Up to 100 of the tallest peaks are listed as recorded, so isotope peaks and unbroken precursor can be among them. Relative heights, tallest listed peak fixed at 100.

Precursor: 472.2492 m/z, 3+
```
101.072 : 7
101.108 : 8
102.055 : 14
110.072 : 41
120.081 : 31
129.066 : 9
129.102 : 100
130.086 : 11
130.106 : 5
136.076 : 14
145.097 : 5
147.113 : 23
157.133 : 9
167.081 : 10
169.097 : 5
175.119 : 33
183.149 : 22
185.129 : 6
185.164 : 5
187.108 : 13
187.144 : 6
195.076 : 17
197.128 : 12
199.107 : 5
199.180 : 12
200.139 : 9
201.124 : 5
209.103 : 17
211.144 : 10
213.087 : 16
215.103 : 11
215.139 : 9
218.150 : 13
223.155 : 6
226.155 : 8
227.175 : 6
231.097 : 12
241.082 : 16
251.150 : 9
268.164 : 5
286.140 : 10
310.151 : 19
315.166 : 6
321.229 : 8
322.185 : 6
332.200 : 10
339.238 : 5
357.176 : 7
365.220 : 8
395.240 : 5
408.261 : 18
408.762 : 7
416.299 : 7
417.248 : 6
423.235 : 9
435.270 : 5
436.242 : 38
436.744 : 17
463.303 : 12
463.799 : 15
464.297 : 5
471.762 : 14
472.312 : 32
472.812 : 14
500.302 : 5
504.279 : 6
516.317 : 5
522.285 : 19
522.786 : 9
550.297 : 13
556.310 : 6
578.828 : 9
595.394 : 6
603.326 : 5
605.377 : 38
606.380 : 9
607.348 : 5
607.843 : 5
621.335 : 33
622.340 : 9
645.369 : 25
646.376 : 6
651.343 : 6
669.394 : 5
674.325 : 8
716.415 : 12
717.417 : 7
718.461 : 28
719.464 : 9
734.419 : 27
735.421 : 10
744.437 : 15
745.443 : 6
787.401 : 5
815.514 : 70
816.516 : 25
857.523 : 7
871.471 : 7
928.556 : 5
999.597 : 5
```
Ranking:
- EELTAHLAGQFAK - 99%
Mods: none
Calculated mass: 1413.7252 Da
Taxon: Myxococcus xanthus
Order not fixed by the main ion series: T4-A5, G9-Q10
Ions assigned:
- 129.102: y1-H2O
- 110.072: H immonium
- 436.242: y8 2+
- 621.335: y6
- 120.081: F immonium
- 734.419: y7
- 147.113: y1
- 522.285: y10 2+
- 310.151: internal TAH
- 436.744: y8 2+ 13C
- 241.082: b2-H2O
- 102.055: a1
- 550.297: y5
- 218.150: y2
- 231.097: a2
- 130.086: y1-NH3
- 735.421: y7 13C
- 522.786: y10 2+ 13C
- 622.340: y6 13C
- 423.235: internal LTAH
- 578.828: y11 2+
- 200.139: y2-H2O
- 365.220: y3
- 101.108: K immonium
- 101.072: Q immonium
- 871.471: y8
- 322.185: internal AHL
- 201.124: y2-NH3
- 130.106: y1-H2O 13C

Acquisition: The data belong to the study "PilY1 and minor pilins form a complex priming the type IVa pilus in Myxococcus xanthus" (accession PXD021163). Species sampled: Myxococcus xanthus DK 1622. Experimental condition: strain: DK1622 derivative. The digesting enzyme was trypsin. Recorded on Q Exactive.